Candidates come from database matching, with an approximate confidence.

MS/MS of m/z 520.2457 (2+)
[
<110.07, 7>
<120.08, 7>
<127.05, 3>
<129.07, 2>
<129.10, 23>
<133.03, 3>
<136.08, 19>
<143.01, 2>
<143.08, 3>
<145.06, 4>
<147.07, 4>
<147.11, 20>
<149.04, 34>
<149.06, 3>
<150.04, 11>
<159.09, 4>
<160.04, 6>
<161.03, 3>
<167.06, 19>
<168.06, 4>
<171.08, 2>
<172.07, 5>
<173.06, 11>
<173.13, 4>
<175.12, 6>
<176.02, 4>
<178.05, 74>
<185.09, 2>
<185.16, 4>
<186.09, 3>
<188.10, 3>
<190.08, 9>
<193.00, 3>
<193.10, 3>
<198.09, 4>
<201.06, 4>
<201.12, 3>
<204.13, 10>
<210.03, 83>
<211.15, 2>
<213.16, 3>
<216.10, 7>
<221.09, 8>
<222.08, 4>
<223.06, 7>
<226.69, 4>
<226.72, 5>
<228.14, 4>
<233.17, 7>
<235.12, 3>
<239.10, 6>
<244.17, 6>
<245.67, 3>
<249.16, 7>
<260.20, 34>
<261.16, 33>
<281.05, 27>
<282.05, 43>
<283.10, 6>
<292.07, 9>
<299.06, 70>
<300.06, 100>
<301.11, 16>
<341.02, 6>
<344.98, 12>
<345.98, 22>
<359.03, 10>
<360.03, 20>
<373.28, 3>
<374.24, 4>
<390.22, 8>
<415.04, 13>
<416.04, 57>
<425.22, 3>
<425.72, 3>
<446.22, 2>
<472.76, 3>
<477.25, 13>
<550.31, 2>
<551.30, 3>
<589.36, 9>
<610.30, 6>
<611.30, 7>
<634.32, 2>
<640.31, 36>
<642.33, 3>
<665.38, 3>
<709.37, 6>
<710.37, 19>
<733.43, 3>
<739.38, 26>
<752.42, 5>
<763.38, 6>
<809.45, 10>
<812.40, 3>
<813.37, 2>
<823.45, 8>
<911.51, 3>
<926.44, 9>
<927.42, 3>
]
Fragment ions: 129.10 y1-H2O, 136.08 Y immonium, 145.06 a2, 147.11 y1, 159.09 W immonium, 173.06 b2, 204.13 y2, 283.10 b3-H2O, 301.11 b3, 390.22 y3, 425.22 y7-H2O 2+, 425.72 y7-NH3 2+, 477.25 y4, 640.31 y5, 739.38 y6
Candidate: DGQVYSWGK (99%)
Mass error: -0.2 ppm
Bonds covered: 7 of 8
Residues the ladder does not order: D1-G2

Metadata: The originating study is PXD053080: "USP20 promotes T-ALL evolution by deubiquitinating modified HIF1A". Sample: Homo sapiens. The enzyme used for digestion was trypsin. The instrument used was Orbitrap Exploris 480. Fragment peaks have been charge-reduced to 1+ wherever their charge could be determined.